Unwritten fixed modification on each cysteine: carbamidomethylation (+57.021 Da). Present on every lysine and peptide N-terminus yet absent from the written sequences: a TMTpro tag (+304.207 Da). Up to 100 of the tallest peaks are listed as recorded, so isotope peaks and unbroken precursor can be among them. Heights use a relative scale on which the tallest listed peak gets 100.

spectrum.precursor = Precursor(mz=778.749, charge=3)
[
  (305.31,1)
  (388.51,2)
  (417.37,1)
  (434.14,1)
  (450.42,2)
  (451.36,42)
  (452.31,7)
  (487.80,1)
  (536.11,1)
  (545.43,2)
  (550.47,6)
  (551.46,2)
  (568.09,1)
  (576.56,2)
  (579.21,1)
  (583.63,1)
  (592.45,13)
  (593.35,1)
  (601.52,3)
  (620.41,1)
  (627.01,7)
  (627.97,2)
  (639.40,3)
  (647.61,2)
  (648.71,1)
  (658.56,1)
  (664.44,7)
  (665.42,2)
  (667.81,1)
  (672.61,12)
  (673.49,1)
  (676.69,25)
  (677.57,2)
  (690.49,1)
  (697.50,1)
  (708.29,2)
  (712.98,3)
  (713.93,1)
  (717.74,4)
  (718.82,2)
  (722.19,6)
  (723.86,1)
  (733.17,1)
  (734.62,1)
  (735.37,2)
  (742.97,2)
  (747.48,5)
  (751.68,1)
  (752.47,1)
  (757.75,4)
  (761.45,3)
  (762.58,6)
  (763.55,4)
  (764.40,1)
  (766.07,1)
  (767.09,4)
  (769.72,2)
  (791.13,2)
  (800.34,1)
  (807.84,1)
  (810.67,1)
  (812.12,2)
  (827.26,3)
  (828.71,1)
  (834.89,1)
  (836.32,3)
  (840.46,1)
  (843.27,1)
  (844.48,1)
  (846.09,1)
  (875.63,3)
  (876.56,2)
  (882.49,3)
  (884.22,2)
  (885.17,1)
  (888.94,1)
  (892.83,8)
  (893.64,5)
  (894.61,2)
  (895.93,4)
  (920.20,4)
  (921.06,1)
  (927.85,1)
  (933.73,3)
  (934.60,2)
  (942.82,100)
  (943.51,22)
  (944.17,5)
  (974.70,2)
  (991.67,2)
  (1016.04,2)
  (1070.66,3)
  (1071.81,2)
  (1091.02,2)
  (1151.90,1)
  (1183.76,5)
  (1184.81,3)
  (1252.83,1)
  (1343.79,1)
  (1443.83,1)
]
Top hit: GNYSTDQLCVLDNVK
Match confidence: confident
Bond coverage: 8 of 14; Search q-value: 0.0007; Organism: Homo sapiens; Order taken from the database: G1-Y3, S4-Q7, L11-D12
Peak assignments:
mz,ion
451.36,y1+ +K
550.47,y2+ +V
664.44,y3+ +N
639.40,b3+ +GNY
1070.66,b7+
1183.76,b8+ +L
592.45,b8++
672.61,b9++ +C
722.19,b10++ +V
942.82,b14++
762.58,y4-NH3+
875.63,y5-NH3+
974.70,y6-NH3+
712.98,b10-H2O++
769.72,b11-H2O++
933.73,b14-H2O++
452.31,y1+ isotope
551.46,y2+ isotope
665.42,y3+ isotope
876.56,y5-NH3+ isotope
1071.81,b7+ isotope
1184.81,b8+ isotope

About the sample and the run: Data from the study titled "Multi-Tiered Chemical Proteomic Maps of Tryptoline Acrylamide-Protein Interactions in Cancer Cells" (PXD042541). Sampled organism(s): Homo sapiens. Conditions of this sample: strain: Ramos; material: cells. Proteins were proteolysed with trypsin. Fragmentation used: CID. Fragments were measured at unit resolution, so match them within 0.5 m/z.